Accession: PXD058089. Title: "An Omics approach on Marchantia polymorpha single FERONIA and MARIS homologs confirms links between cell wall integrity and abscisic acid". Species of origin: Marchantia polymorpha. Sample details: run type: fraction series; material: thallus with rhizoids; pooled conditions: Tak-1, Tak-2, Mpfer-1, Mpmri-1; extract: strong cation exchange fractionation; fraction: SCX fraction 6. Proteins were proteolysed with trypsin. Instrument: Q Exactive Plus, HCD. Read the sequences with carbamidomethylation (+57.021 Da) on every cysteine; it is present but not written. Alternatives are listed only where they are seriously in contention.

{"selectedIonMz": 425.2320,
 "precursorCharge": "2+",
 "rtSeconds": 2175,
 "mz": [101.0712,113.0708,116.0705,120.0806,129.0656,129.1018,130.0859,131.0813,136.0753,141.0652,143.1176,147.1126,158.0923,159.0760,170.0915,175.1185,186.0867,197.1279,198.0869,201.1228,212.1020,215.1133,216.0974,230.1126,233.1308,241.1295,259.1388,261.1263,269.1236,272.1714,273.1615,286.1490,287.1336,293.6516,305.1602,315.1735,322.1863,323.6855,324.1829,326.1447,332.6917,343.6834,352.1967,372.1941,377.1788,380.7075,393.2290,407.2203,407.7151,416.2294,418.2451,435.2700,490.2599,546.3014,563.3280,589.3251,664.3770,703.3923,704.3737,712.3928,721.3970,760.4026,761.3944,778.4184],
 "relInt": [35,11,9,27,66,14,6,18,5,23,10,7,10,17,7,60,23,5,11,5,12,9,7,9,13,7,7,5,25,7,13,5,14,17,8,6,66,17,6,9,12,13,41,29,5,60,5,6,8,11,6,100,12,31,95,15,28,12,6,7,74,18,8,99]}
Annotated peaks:
y3	435.2700
y7	778.4184
y4	563.3280
y6	721.3970
b2	129.0656
y2	322.1863
y7-H2O²⁺	380.7075
y1	175.1185
y6-H2O²⁺	352.1967
a2	101.0712
y4-NH3	546.3014
y5	664.3770
imm. F	120.0806
b4-H2O	269.1236
b3	186.0867
internal GT-H2O	141.0652
y7-H2O	760.4026
internal GT-CO	131.0813
internal GT	159.0760
y5-H2O²⁺	323.6855
b4	287.1336
y6-H2O	703.3923
internal TQ-H2O	212.1020
y5²⁺	332.6917
internal GGT-H2O	198.0869
prec-H2O²⁺	416.2294
a3	158.0923
internal TQ	230.1126
y2-NH3	305.1602
y7-NH3	761.3944
internal GGT	216.0974
a4	259.1388
y3-NH3	418.2451
y6-NH3	704.3737
Best hit: AGGTQLFR
Assignment confidence: 0.99
Chemical formula: C37H60N12O11 | Precursor error: -1.2 ppm | Explained intensity: 79% | Bonds covered: 7 of 7 | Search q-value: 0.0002 | Species: Marchantia polymorpha | Observed mass: 848.449 Da | Order not fixed by the main ion series: none